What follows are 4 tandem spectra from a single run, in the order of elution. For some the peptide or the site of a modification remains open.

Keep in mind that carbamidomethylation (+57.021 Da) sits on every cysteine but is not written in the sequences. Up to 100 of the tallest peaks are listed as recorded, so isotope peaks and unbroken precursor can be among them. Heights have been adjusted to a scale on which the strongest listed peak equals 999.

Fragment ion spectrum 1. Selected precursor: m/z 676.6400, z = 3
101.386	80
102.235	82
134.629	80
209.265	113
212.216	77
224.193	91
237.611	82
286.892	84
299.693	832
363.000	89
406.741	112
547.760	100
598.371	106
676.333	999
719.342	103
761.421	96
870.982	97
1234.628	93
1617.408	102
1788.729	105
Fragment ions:
m/z 598.371: y(5)
m/z 299.693: y(5)(2+)
m/z 406.741: y(7)(2+)
m/z 719.342: y(12)(2+)
Top candidate: EAENFHEEDDVDVRPAR, 0.60

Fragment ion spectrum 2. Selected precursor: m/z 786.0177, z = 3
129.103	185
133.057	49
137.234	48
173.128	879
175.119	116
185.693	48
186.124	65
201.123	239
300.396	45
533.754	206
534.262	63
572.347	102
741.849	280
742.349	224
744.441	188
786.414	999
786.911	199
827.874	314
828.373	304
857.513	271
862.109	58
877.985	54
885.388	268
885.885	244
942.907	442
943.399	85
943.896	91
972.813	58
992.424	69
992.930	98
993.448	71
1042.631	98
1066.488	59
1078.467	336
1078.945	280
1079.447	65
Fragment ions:
m/z 175.119: y(1)
m/z 1066.488: y(8)
m/z 533.754: y(8)(2+)
m/z 741.849: y(12)(2+)
m/z 827.874: y(14)(2+)
m/z 885.388: y(15)(2+)
m/z 942.907: y(16)(2+)
m/z 992.424: y(17)(2+)
m/z 1078.467: y(19)(2+)
m/z 201.123: b(2)
m/z 173.128: a(2)
m/z 742.349: y(12)(2+) isotope
m/z 828.373: y(14)(2+) isotope
m/z 885.885: y(15)(2+) isotope
m/z 992.930: y(17)(2+) isotope
Top candidate: SLGDVDDGDTVTDFMAQERER, 0.90
Mods: none
Theoretical neutral mass: 2355.0285 Da
Matched intensity: 57%
Backbone bonds with an ion: 8 of 20
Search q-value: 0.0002

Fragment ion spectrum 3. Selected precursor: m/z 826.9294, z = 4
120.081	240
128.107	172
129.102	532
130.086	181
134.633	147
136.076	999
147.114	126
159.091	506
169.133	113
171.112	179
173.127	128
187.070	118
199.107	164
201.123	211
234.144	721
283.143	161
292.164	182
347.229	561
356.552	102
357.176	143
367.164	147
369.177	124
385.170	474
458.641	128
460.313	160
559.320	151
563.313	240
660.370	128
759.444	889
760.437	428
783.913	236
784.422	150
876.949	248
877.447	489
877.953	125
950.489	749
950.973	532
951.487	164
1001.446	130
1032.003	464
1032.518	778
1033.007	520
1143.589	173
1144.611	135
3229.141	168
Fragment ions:
m/z 147.114: y(1)
m/z 234.144: y(2)
m/z 347.229: y(3)
m/z 460.313: y(4)
m/z 783.913: y(14)(2+)
m/z 876.949: y(16)(2+)
m/z 950.489: y(17)(2+)
m/z 1032.003: y(18)(2+)
m/z 201.123: b(2)
m/z 563.313: b(5)
m/z 660.370: b(6)
m/z 759.444: b(7)
m/z 1143.589: b(11)
m/z 129.102: y(1)-18
m/z 130.086: y(1)-17
m/z 173.127: a(2)
m/z 171.112: internal PT-28
m/z 187.070: internal GE
m/z 199.107: internal PT
m/z 292.164: internal YK
m/z 385.170: internal PTGE
m/z 120.081: imm(F)
m/z 136.076: imm(Y)
m/z 159.091: imm(W)
m/z 877.447: y(16)(2+) isotope
m/z 877.953: y(16)(2+) 2nd isotope
Top candidate: VTYKAPVPTGEVYFADSFDRGTLSGWILSK, 0.90
Mods: none
Theoretical neutral mass: 3303.6816 Da
Matched intensity: 68%
Backbone bonds with an ion: 13 of 29
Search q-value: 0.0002

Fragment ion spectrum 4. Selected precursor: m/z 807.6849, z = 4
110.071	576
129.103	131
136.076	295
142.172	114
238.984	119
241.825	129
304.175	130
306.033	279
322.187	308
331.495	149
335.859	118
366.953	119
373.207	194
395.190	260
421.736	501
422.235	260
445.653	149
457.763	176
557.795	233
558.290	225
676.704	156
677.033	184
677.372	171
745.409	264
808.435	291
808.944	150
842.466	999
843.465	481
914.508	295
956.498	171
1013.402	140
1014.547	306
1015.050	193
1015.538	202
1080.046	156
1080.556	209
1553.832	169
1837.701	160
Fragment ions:
m/z 745.409: y(7)
m/z 373.207: y(7)(2+)
m/z 842.466: y(8)
m/z 421.736: y(8)(2+)
m/z 956.498: y(9)
m/z 322.187: b(3)
m/z 914.508: b(8)
m/z 457.763: b(8)(2+)
m/z 1014.547: b(17)(2+)
m/z 676.704: b(17)(3+)
m/z 129.103: y(1)-18
m/z 304.175: b(3)-18
m/z 395.190: internal PPAE
m/z 110.071: imm(H)
m/z 422.235: y(8)(2+) isotope
m/z 677.033: b(17)(3+) isotope
m/z 677.372: b(17)(3+) 2nd isotope
m/z 843.465: y(8) isotope
m/z 1015.050: b(17)(2+) isotope
Top candidate: ALHPREPLPPIQQHIWNMLNPPAEVTTK, 0.60

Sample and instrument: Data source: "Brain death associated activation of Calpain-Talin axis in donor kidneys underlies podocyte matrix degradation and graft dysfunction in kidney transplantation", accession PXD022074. Species: Homo sapiens. Biopsies homogenised in RIPA with inhibitors; pools of five per outcome separated by SDS-PAGE, lanes cut into horizontal slices, in-gel reduction, alkylation and trypsin digestion; nano-UHPLC-MS/MS on Q Exactive HF, label-free. The sample: run type: fraction series; material: kidney cortex biopsy, pooled; fraction: gel slice 09. Peptides were produced with trypsin as the protease. For these measurements the instrument was Q Exactive HF.